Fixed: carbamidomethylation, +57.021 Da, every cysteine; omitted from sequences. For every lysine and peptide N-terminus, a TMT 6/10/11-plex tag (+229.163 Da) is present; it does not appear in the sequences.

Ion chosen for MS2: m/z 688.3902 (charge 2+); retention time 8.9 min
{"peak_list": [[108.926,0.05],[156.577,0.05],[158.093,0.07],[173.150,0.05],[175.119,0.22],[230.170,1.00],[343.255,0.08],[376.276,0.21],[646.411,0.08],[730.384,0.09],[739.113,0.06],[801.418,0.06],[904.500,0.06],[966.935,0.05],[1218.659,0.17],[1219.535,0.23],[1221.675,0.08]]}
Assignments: 376.276 is y_1, 646.411 is y_4, 904.500 is y_6, 343.255 is b_1, 730.384 is b_4, 801.418 is b_5, 230.170 is whole tag
Proposed sequence: IEEEAAQK (firm, 99%)
Elemental formula: C54[13C]8H104N12[15N]2O20
Calculated monoisotopic mass: 1374.7760 Da
Precursor mass error: -7.4 ppm
Bond coverage: 5 of 7
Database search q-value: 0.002
Taxon: Danio rerio
Order taken from the database: A6-Q7

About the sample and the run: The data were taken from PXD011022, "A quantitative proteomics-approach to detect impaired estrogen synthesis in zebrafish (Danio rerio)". Sampled organism(s): Danio rerio. Tissue homogenized in urea/thiourea/CHAPS/TEAB; TCEP reduction, iodoacetamide alkylation, overnight trypsin digestion; TMT-6plex labelling and pooling; nanoLC gradient 5–95% acetonitrile, data-dependent acquisition on Q Exactive. Conditions of this sample: material: testis; time: 21 days exposure. Digest: trypsin. The peptides were measured on Q Exactive.